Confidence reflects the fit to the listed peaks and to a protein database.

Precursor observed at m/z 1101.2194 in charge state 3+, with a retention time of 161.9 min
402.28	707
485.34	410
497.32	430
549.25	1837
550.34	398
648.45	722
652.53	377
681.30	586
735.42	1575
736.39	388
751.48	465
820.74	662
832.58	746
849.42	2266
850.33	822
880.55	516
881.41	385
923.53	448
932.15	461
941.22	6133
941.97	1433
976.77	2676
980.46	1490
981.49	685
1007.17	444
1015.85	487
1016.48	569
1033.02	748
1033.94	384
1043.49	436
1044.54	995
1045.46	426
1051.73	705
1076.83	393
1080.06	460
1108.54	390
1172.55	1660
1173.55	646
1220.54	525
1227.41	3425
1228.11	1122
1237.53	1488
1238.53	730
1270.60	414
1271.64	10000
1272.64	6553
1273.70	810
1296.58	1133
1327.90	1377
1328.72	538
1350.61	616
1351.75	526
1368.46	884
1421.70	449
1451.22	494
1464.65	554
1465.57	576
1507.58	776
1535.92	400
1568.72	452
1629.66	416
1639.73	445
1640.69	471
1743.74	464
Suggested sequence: [TMT6plex]-GFAFVEYEVPEAAQLALEQMNSVM[Oxidation]LGGR - 99%
Modifications: a TMT 6/10/11-plex tag on the N-terminus and oxidation on M24
Chemical formula: C144[13C]4H230N35[15N]O45S2
Intensity explained: 75%
Bond coverage: 18 of 27
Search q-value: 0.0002
Source protein: Poly(U)-binding-splicing factor PUF60 (PUF60, Q9UHX1)
Residues: 171-198
Species: Homo sapiens
Order not fixed by the main ion series: G1-V5, P10-A12, Q14-L15, L25-G26, G27-R28
Peak labels:
  402.28 y4+
  549.25 y5+
  550.34 y5+ isotope
  648.45 y6+
  735.42 y7+
  736.39 y7+ isotope
  751.48 b5+
  849.42 y8+
  850.33 y8+ isotope
  880.55 b6+
  932.15 b15-H2O++
  941.22 b15++
  976.77 b16++
  980.46 y9+
  981.49 y9+ isotope
  1033.02 b17++
  1043.49 b7+
  1108.54 y10+
  1172.55 b8+
  1173.55 b8+ isotope
  1220.54 y11-NH3+
  1227.41 b20++
  1237.53 y11+
  1238.53 y11+ isotope
  1271.64 b9+
  1272.64 b9+ isotope
  1327.90 b22++
  1350.61 y12+
  1351.75 y12+ isotope
  1368.46 b23-H2O++
  1421.70 y13+
  1535.92 b26++
  1568.72 b12+
  1639.73 b13+
  1640.69 b13+ isotope

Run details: The sample comes from Homo sapiens. Sample details: fraction: 17. Enzymatic digestion was performed using trypsin. Instrument: Orbitrap Fusion Lumos; fragmentation: CID. Fragment masses are of low resolution, good to about 0.5 m/z.